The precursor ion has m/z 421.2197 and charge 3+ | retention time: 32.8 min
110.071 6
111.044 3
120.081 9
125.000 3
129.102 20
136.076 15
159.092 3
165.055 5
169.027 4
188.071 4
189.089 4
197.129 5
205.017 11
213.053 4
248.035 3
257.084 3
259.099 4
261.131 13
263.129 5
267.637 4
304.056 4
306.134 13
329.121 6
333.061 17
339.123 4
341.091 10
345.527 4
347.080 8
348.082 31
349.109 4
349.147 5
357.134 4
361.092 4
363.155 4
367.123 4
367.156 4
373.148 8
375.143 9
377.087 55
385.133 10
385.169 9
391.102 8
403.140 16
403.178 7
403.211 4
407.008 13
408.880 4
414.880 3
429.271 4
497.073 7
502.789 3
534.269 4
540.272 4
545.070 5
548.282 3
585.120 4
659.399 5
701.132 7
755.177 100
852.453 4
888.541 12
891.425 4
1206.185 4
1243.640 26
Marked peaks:
y4: 534.269
y4++: 267.637
y7: 891.425
imm H: 110.071
imm Y: 136.076
Putative IDs:
1) KEIDEIHSKY, tentative, 60%
Neutral mass: 1260.637 Da

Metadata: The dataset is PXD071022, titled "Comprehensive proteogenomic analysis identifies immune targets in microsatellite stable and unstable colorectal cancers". Sample from Homo sapiens. Experimental condition: material: primary tumor tissue (sigmoid colon); clinical group: colon adenocarcinoma; extract: HLA class I peptides (W6/32 immunoprecipitation). Digestion enzyme: none used. Instrument = Orbitrap Ascend.